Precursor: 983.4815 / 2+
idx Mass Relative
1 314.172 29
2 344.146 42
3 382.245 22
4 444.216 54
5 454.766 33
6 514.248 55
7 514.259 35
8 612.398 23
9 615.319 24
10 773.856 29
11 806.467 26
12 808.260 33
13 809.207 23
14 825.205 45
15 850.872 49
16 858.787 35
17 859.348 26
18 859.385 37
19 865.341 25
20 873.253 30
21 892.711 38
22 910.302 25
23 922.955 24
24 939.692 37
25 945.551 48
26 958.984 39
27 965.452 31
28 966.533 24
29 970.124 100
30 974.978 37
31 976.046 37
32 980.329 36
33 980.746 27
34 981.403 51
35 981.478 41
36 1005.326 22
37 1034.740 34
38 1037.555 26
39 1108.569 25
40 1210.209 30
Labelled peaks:
  382.25 y3
  1108.57 y11
  344.15 b3
  514.25 b5
  974.98 precursor-NH3++
Hits:
1. EDVVATGADPSELEGGGLLH [0.60]
2. none of these [0.40]
Neutral mass: 1964.948 Da

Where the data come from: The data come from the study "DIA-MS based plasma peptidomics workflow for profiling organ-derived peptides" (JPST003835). Sampled organism(s): Mus musculus. Conditions of this sample: material: liver; extract: endogenous peptide extract. No digest: the peptides were measured without adding a protease. Spectra from timsTOF HT.